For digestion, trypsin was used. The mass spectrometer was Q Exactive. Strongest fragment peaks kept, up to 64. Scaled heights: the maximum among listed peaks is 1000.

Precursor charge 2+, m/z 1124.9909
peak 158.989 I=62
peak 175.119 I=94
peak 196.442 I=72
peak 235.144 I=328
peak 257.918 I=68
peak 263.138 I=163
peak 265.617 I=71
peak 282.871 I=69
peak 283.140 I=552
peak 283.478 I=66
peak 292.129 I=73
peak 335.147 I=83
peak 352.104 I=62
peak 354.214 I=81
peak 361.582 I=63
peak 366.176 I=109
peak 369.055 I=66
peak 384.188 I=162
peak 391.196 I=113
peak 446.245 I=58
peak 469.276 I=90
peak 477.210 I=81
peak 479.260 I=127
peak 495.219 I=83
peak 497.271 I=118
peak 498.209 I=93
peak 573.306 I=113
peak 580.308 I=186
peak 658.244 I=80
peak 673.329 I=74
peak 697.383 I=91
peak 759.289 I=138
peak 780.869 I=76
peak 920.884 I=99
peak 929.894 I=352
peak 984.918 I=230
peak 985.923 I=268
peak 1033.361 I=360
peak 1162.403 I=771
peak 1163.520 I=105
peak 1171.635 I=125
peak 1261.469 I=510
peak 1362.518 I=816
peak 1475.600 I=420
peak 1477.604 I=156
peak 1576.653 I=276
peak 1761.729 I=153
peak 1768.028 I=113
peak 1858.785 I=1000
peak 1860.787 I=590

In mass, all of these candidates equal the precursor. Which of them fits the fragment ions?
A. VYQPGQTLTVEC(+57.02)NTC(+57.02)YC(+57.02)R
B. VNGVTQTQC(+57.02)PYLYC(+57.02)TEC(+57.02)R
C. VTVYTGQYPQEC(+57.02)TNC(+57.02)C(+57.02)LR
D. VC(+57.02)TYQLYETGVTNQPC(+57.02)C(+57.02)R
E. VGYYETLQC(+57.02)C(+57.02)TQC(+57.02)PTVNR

Option A, VYQPGQTLTVEC(+57.02)NTC(+57.02)YC(+57.02)R.

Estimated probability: 0.99
Peaks accounted for:
m/z 175.12: y(1)
m/z 235.14: a(2)
m/z 263.14: b(2)
m/z 283.14: int. QPG
m/z 292.13: int. YQ
m/z 335.15: y(2)
m/z 384.19: int. PGQT
m/z 391.20: b(3)
m/z 497.27: int. PGQTL
m/z 498.21: y(3)
m/z 658.24: y(4)
m/z 673.33: b(6)
m/z 759.29: y(5)
m/z 920.88: y(15)-H2O²⁺
m/z 929.89: y(15)²⁺
m/z 984.92: y(16)-H2O²⁺
m/z 1033.36: y(7)
m/z 1162.40: y(8)
m/z 1261.47: y(9)
m/z 1362.52: y(10)
m/z 1475.60: y(11)
m/z 1576.65: y(12)
m/z 1761.73: y(14)
m/z 1858.79: y(15)